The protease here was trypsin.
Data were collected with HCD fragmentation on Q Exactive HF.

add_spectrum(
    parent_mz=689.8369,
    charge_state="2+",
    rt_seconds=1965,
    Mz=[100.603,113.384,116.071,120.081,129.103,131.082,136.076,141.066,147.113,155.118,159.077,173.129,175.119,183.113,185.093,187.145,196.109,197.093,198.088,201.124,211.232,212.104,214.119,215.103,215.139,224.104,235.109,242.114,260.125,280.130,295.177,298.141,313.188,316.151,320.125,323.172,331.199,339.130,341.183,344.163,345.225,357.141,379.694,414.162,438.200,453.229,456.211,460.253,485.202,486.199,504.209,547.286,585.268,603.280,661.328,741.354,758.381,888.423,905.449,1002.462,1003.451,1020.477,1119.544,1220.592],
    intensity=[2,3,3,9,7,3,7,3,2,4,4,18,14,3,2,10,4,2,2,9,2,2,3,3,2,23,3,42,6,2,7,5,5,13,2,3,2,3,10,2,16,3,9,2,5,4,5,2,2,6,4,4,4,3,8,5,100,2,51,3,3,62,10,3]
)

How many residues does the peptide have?
Residues: 13.

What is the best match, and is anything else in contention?
GTTVDFPNSDAVR
How sure: high, 99%

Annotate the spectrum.
m/z 175.12: y1
m/z 345.23: y3
m/z 460.25: y4
m/z 547.29: y5
m/z 661.33: y6
m/z 758.38: y7
m/z 379.69: y7++
m/z 905.45: y8
m/z 453.23: y8++
m/z 1020.48: y9
m/z 1119.54: y10
m/z 1220.59: y11
m/z 159.08: b2
m/z 260.13: b3
m/z 741.35: y7-NH3
m/z 888.42: y8-NH3
m/z 1002.46: y9-H2O
m/z 1003.45: y9-NH3
m/z 141.07: b2-H2O
m/z 242.11: b3-H2O
m/z 341.18: b4-H2O
m/z 456.21: b5-H2O
m/z 603.28: b6-H2O
m/z 131.08: a2
m/z 173.13: int TV-CO
m/z 183.11: int TV-H2O
m/z 201.12: int TV
m/z 212.10: int PN
m/z 215.10: int VD
m/z 298.14: int TVD-H2O
m/z 316.15: int TVD
m/z 414.16: int PNSD
m/z 485.20: int PNSDA
m/z 120.08: immonium F